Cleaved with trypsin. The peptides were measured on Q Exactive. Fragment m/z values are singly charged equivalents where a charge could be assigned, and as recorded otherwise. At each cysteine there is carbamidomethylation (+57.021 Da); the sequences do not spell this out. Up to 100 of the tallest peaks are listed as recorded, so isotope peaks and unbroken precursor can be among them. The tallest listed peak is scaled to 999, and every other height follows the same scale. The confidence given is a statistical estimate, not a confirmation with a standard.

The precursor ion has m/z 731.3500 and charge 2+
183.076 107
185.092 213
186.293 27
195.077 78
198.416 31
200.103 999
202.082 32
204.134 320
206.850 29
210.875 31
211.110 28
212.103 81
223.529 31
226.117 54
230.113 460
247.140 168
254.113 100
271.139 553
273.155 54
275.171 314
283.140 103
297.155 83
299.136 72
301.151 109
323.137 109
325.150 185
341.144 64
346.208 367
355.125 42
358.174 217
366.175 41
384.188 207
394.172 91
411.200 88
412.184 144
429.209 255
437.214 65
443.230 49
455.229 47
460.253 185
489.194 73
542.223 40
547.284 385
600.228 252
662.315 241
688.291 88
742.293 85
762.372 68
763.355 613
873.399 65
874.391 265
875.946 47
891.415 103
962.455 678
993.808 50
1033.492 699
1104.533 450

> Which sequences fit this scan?
SAAQAAAQTN[Deamidated]SNAAGK
Match confidence: 99%

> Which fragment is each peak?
[(200.103, "internal AQ"), (1033.492, "y11"), (962.455, "y10"), (763.355, "y8"), (271.139, "internal AAQ"), (230.113, "b3"), (1104.533, "y12"), (547.284, "y6"), (346.208, "y4"), (204.134, "y2"), (275.171, "y3"), (874.391, "y9-NH3"), (429.209, "b5"), (662.315, "y7"), (358.174, "b4"), (460.253, "y5"), (412.184, "b5-NH3"), (301.151, "internal AQT"), (283.140, "internal AQT-H2O"), (891.415, "y9"), (411.200, "b5-H2O"), (212.103, "b3-H2O"), (873.399, "y9-H2O"), (341.144, "b4-NH3"), (443.230, "y5-NH3"), (202.082, "internal SN")]